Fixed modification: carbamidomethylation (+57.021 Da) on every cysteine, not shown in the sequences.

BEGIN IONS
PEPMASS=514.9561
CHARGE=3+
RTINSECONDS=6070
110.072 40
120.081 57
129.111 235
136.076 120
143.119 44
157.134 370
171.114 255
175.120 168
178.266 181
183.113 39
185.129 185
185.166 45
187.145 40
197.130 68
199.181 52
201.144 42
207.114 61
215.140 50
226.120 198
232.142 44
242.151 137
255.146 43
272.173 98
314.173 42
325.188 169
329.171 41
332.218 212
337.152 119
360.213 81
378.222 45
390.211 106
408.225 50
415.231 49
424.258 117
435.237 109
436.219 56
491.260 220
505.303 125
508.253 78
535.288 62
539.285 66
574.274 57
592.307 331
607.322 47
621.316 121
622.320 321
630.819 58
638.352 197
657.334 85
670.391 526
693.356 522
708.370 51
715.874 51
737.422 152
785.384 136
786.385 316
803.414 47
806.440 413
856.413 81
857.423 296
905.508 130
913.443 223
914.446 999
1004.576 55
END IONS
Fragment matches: {"693.36": "y6", "806.44": "y7", "157.13": "a2", "592.31": "y5", "491.26": "y4", "638.35": "b6", "185.13": "b2", "325.19": "internal PQV", "175.12": "y1", "737.42": "b7", "905.51": "y8", "424.26": "internal PQVV", "390.21": "y3", "539.29": "b5", "1004.58": "y9", "314.17": "b3"}
Proposed sequence: AIEPQVVITTTTNR 0.99
Modified residues: none | Calculated mass: 1541.8413 Da | Error: +3.3 ppm | Bonds covered: 10 of 13 | Source protein: Exopolysaccharide export protein (pssN, Q2K587) | Species: Rhizobium etli | Measured neutral mass: 1541.846 Da | Order not shown by the fragments: A1-I2, P4-Q5, T12-N13

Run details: Biological source: Rhizobium etli CFN 42. Enzymatic digestion was performed using trypsin. Mass spectrometer: LTQ. Fragmentation method: HCD.